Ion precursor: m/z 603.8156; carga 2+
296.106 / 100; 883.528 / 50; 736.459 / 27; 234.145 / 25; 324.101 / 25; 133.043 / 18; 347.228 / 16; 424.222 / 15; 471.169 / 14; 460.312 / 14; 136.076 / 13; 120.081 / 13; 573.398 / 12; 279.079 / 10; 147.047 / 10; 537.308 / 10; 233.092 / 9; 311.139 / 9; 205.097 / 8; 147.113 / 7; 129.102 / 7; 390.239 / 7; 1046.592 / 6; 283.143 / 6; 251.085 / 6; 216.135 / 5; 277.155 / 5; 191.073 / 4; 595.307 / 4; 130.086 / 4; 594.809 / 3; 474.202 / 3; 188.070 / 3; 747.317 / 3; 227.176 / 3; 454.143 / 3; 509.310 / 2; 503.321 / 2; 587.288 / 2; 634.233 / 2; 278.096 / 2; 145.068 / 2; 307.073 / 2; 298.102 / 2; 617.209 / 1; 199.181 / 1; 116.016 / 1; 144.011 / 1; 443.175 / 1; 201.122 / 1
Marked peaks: 120.081 = imm. F, 129.102 = y1-H2O, 130.086 = y1-NH3, 133.043 = a1, 136.076 = imm. Y, 147.113 = y1, 199.181 = int. LL-CO, 201.122 = int. IS, 216.135 = y2-H2O, 227.176 = int. LL, 234.145 = y2, 277.155 = int. YL, 283.143 = int. YF-CO, 296.106 = a2, 311.139 = int. YF, 324.101 = b2, 347.228 = y3, 390.239 = int. YLL, 424.222 = int. FYL, 443.175 = a3, 460.312 = y4, 471.169 = b3, 474.202 = int. YFY, 503.321 = int. YLLI, 537.308 = int. FYLL, 573.398 = y5, 587.288 = int. YFYL, 594.809 = prec-H2O(2+), 595.307 = prec-NH3(2+), 634.233 = b4, 736.459 = y6, 747.317 = b5, 883.528 = y7, 1046.592 = y8
Proposed peptide: C[+57.0215]YFYLLISK
Certainty: high
Chemical formula: C59H87N11O14S
Calculated monoisotopic mass: 1205.6155 Da
Error: +1.0 ppm
Species: Homo sapiens
Order not shown by the fragments: none

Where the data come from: Taxon: Homo sapiens. Sample conditions: strain: Jurkat; extract: K-GG peptide immunoprecipitation; method: SILAC triple labelling (light/medium/heavy), basic reversed-phase fractionation; fraction: basic reversed-phase fraction 2. Proteins were cut into peptides with trypsin. Acquired with HCD fragmentation.